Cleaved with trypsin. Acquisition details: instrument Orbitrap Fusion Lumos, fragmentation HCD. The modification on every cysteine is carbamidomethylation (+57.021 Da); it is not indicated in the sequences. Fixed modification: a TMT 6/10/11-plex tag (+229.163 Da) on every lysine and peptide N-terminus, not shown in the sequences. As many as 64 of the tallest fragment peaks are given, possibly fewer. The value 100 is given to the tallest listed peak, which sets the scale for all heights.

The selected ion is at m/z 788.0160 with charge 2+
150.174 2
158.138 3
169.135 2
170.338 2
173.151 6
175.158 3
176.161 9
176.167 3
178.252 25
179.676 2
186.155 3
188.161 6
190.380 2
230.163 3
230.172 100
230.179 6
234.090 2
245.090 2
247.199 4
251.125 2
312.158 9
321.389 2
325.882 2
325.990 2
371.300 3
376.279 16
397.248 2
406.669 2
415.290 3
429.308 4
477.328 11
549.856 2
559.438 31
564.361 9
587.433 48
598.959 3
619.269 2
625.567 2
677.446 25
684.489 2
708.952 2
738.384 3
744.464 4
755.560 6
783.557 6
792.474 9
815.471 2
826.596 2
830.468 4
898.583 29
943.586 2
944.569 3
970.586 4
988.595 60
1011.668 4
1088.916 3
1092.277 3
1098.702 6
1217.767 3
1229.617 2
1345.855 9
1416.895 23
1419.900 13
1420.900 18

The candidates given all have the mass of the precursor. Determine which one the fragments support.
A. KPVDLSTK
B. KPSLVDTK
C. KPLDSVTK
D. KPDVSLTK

(A)
b and y ions matched in the spectrum: 13 for A, 7 for B, 7 for C and 9 for D.

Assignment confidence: 0.99
Peak labels:
cleaved tag: 230.172
y(7): 988.595
b(1): 587.433
a(1): 559.438
b(4): 898.583
y(4): 677.446
y(1): 376.279
y(2): 477.328
y(5): 792.474
y(3): 564.361
internal-PVD: 312.158
a(3): 755.560
b(6): 1098.702
b(3): 783.557
b(5): 1011.668
y(7)-H2O: 970.586
b(2): 684.489
b(6)^2+: 549.856